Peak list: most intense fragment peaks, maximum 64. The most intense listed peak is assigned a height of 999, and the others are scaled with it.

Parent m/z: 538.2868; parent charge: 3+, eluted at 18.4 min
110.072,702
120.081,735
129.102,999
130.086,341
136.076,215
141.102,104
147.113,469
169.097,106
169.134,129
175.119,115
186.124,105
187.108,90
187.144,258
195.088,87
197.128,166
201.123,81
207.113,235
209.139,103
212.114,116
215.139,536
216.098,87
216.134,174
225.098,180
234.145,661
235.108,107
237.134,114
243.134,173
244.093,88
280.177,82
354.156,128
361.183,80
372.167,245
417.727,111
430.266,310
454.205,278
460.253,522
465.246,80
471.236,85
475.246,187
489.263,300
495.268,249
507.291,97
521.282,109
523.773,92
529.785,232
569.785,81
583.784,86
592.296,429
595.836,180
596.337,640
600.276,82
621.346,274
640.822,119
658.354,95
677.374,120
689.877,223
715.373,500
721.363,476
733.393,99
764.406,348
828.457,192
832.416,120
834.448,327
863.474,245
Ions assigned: 147.113 [y1+ +K]; 234.145 [y2+ +S]; 430.266 [y4+ +PV]; 658.354 [y6+ +NN]; 715.373 [y7+ +G]; 828.457 [y8+ +L]; 507.291 [y9++ +K[Carbamidomethyl]]; 621.346 [y11++ +VE]; 689.877 [y12++ +H]; 460.253 [y12+++]; 733.393 [y13++ +S]; 489.263 [y13+++]; 235.108 [b2+ +FS]; 372.167 [b3+ +H]; 471.236 [b4+ +V]; 600.276 [b5+ +E]; 592.296 [b10++]; 640.822 [b11++ +P]; 129.102 [y1-H2O+]; 130.086 [y1-NH3+]; 216.134 [y2-H2O+]; 354.156 [b3-H2O+]; 583.784 [b10-NH3++]; 207.113 [a2+]; 169.097 [int. VS-H2O]; 169.134 [int. PV-CO]; 187.108 [int. VS]; 197.128 [int. PV]; 209.139 [int. HV-CO]; 225.098 [int. SH]; 237.134 [int. HV]; 110.072 [immonium H]; 120.081 [immonium F]
Leading candidate: FSHVEK[Carbamidomethyl]LGNNPVSK
Match confidence: probable
Modifications: carbamidomethylation on K6; Error: +1.0 ppm; Explained intensity: 60%; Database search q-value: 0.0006; Source protein: Apolipoprotein B-100 (APOB, P04114); Organism: Homo sapiens; Observed mass: 1611.839 Da; Residues the ladder does not order: none

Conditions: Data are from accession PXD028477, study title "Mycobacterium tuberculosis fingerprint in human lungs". Species in the dataset: Homo sapiens and Mycobacterium tuberculosis H37Rv. Sample details: material: exhaled breath condensate; extract: total protein, trypsin digest. Proteins were cut into peptides with trypsin. Instrument used: Q Exactive HF-X.